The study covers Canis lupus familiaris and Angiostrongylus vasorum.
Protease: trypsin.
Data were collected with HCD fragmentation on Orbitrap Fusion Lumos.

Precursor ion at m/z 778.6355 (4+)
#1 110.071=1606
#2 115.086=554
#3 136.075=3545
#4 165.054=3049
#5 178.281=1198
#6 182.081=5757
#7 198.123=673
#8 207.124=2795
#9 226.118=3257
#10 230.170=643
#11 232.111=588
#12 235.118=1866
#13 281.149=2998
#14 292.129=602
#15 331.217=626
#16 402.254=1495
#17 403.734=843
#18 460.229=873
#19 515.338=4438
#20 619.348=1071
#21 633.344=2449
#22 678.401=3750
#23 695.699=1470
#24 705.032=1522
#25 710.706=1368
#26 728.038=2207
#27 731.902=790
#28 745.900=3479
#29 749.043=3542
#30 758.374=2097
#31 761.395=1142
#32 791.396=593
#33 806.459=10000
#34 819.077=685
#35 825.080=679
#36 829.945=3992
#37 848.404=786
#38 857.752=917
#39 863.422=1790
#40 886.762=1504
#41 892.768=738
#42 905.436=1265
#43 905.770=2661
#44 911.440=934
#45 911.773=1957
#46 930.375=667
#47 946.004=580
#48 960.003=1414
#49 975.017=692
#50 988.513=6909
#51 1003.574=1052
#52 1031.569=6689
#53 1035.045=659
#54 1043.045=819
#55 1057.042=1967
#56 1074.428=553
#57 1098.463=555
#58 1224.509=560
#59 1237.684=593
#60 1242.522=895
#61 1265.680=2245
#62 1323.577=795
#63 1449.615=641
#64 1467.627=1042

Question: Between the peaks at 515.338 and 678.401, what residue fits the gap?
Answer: That is a gap of 163.063, so it matches tyrosine (Y) (residue mass 163.063).

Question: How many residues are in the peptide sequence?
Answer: It has 26 residues.

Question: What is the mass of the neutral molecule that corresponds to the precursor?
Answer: (m/z − 1.00728) × 4 = 3110.513 Da.

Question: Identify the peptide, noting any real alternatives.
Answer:
  (tmt)-TAIYQPQPHPQPAPYGHC(cam)VTDSGVVY (very strong, 99%)

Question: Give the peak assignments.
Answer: b5 = 806.459 | b16++ = 988.513 | b7 = 1031.569 | y1 = 182.081 | b3 = 515.338 | b13++ = 829.945 | b4 = 678.401 | immonium Y = 136.075 | b11++ = 745.900 | int. QP = 226.118 | y2 = 281.149 | int. PH-CO = 207.124 | b9++ = 633.344 | b9 = 1265.680 | b18+++ = 758.374 | b17++ = 1057.042 | b23+++ M+1 = 911.773 | int. PH = 235.118 | b21+++ = 863.422 | immonium H = 110.071 | b17+++ = 705.032 | b2 = 402.254 | b15++ = 960.003 | a7 = 1003.574 | b23+++ = 911.440 | int. PQPH = 460.229 | b20+++ = 825.080 | int. QP-CO = 198.123 | tag ion = 230.170 | b1 = 331.217 | int. YQ = 292.129 | b19+++ = 791.396 | a9 = 1237.684

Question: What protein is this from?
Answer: Fibronectin (FN1, Q28275, Canis lupus), residues 268 to 293; number of other genes with the same peptide: 2.

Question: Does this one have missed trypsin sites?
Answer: The peptide contains none.

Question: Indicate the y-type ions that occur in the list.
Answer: y1 and y2.